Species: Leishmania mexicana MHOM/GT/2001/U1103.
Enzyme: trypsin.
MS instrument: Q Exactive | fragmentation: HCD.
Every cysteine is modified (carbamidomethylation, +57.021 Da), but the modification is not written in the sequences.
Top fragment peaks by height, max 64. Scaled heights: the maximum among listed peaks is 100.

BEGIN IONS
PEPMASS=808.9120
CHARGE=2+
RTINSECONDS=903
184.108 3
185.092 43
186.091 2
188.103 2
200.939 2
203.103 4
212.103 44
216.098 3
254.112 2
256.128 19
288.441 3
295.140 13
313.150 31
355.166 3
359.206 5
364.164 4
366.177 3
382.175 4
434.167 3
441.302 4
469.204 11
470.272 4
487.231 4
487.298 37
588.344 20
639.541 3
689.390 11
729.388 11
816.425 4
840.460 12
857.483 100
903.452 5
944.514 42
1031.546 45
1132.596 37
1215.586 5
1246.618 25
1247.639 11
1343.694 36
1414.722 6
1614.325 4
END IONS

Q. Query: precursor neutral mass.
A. The value is 1615.809 Da, the product of (m/z − 1.00728) and 2.

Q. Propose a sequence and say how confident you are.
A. TTAPNTSSPATTPSRK
Match confidence: strong

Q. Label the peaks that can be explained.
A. 184.108 int PN-CO | 185.092 b2-H2O+ | 188.103 int NT-CO | 203.103 b2+ | 212.103 int PN | 216.098 int NT | 256.128 b3-H2O+ | 295.140 int PNT-H2O | 313.150 int PNT | 470.272 y4-NH3+ | 487.298 y4+ | 588.344 y5+ | 689.390 y6+ | 840.460 y8-NH3+ | 857.483 y8+ | 944.514 y9+ | 1031.546 y10+ | 1132.596 y11+ | 1246.618 y12+ | 1343.694 y13+ | 1414.722 y14+

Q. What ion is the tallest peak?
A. The ion observed at m/z 857.483 is y8+. It represents the last 8 residues (PATTPSRK), charge 1+.

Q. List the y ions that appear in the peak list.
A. y4, y5, y6, y8, y9, y10, y11, y12, y13 and y14.